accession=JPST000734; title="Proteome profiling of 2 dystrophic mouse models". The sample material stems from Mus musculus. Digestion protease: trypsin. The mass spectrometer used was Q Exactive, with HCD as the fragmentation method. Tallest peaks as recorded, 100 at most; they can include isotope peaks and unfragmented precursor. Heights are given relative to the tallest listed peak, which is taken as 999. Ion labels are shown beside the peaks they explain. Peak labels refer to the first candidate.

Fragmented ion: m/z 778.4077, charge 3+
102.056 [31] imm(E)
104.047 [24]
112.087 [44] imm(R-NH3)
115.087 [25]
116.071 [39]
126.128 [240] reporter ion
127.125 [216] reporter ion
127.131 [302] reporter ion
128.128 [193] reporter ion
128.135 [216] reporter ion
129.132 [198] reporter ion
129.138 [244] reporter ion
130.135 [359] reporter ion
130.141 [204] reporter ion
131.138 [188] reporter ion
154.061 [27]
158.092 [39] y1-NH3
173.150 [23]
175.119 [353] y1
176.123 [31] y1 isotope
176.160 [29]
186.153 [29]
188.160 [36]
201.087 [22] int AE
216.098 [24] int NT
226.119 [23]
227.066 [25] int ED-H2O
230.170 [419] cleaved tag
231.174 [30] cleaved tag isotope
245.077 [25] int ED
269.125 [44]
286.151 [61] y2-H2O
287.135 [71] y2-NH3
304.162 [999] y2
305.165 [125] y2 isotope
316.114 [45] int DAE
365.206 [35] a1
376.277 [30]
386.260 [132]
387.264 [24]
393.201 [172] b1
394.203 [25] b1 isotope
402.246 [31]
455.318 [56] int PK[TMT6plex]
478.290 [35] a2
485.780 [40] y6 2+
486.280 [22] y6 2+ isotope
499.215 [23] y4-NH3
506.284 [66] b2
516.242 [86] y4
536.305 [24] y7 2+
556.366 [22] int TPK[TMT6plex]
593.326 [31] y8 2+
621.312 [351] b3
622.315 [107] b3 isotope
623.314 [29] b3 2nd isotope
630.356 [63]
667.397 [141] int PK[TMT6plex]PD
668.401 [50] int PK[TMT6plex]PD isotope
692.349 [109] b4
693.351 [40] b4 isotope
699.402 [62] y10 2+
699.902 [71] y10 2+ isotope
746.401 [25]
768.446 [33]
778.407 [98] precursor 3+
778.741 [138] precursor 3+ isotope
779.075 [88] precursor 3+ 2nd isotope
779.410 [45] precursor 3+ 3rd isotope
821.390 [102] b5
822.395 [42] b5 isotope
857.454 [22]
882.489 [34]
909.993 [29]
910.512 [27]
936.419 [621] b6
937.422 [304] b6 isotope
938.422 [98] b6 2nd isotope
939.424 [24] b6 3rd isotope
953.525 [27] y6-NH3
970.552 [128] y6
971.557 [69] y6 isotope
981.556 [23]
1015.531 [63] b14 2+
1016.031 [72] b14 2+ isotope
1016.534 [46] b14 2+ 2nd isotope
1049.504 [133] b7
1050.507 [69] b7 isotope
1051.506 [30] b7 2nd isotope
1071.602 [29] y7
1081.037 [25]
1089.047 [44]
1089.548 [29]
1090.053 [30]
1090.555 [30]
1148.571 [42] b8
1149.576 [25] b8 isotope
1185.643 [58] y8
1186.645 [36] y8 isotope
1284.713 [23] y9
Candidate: [TMT6plex]-M[Dioxidation]LDAEDIVNTPK[TMT6plex]PDER, fairly high
PTMs: a TMT 6/10/11-plex tag on the N-terminus, dioxidation on M1 and a TMT 6/10/11-plex tag on K12 | Formula: C93[13C]8H167N23[15N]2O35S | Error: +1.1 ppm | Explained intensity: 90% | From protein: Alpha-actinin-2 (Actn2, Q9JI91) | Protein positions: 228-243